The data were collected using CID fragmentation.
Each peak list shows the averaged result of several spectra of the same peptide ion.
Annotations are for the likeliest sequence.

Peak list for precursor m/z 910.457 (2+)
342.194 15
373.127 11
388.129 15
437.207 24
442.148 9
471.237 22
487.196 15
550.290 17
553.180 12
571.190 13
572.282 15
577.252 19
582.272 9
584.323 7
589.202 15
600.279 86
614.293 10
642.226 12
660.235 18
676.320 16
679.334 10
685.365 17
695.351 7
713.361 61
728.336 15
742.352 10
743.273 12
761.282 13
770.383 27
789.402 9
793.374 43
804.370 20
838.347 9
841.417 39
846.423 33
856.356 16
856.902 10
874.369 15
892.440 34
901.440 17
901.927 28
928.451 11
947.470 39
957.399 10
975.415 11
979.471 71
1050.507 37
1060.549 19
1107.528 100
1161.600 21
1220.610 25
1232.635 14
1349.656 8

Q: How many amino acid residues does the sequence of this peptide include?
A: 16 residues long.

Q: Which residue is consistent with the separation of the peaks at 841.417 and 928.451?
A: Gap: 87.034 | Match: serine (S) | Residue mass: 87.032

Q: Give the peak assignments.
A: y3 +FDR at 437.207; y4 +I at 550.290; y5 +E at 679.334; y6 +N at 793.374; y7 +V at 892.440; y8 +S at 979.471; y9 +A at 1050.507; y10 +G at 1107.528; y11 +L at 1220.610; y12 +E at 1349.656; y14^2 +EE at 804.370; b3 +IVE at 342.194; b4 +E at 471.237; b5 +E at 600.279; b6 +L at 713.361; b7 +G at 770.383; b8 +A at 841.417; b9 +S at 928.451; b5-H2O at 582.272; b6-H2O at 695.351; a5 at 572.282; a6 at 685.365; precursor-H2O^2 at 901.440; precursor-NH3^2 at 901.927; int EEE at 388.129; int VEEE at 487.196

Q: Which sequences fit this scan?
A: IVEEELGASVNEIFDR
Probability: 0.99

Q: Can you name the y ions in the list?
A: y3, y4, y5, y6, y7, y8, y9, y10, y11, y12 and y14.

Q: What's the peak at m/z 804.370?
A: The signal at m/z 804.370 is annotated y14^2: the last 14 residues (EEELGASVNEIFDR), charge 2+.